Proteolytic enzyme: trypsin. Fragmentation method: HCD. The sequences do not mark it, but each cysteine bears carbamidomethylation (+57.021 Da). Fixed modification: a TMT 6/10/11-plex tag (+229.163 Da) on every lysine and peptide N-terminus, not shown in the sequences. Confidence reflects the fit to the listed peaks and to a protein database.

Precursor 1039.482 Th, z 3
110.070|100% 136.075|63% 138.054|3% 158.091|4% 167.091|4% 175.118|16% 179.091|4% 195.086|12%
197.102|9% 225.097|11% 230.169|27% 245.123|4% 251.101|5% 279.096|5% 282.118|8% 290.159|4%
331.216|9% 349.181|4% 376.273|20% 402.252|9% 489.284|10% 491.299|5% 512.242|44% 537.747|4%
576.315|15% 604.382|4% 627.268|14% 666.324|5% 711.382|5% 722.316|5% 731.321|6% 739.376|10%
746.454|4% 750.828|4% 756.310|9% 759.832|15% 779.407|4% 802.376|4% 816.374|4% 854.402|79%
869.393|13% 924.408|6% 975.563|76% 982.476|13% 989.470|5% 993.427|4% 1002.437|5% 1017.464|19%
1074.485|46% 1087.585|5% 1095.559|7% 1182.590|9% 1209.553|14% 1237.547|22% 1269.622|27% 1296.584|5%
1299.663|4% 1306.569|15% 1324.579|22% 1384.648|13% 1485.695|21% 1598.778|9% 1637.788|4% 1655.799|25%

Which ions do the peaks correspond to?
175.118 y1 +R | 349.181 y3 +SS | 512.242 y4 +Y | 627.268 y5 +D | 756.310 y6 +E | 869.393 y7 +L | 982.476 y8 +L | 1095.559 y9 +L | 1182.590 y10 +S | 1269.622 y11 +S | 1384.648 y12 +D | 1485.695 y13 +T | 1598.778 y14 +L | 1655.799 y15 +G | 331.216 b1 +T | 402.252 b2 +A | 489.284 b3 +S | 576.315 b4 +S | 739.376 b5 +Y | 854.402 b6 +D | 1017.464 b7 +Y | 1074.485 b8 +G | 1237.547 b9 +Y | 1324.579 b10 +S | 731.321 b11(2+) +H | 759.832 b12(2+) +G | 816.374 b13(2+) +L | 924.408 b15(2+) +TD | 158.091 y1-17 | 245.123 y2-17 | 1637.788 y15-18 | 1306.569 b10-18 | 722.316 b11-18(2+) | 750.828 b12-18(2+) | 1002.437 b17-18(2+) | 711.382 a5 | 989.470 a7 | 1209.553 a9 | 1296.584 a10 | 167.091 int. HG-28 | 195.086 int. HG | 197.102 int. SH-28 | 225.097 int. SH | 251.101 int. SY | 279.096 int. YD | 282.118 int. SHG | 110.070 imm H | 136.075 imm Y | 230.169 intact tag

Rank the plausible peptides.
TASSYDYGYSHGLTDSSLLLEDYSSR
Confidence in the match: 99%

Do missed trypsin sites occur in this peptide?
Zero missed sites.

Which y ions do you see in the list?
y1, y3, y4, y5, y6, y7, y8, y9, y10, y11, y12, y13, y14 and y15.

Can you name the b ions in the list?
b1, b2, b3, b4, b5, b6, b7, b8, b9, b10, b11, b12, b13 and b15.

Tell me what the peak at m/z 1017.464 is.
m/z 1017.464: b7, the first 7 residues (TASSYDY), charge 1+.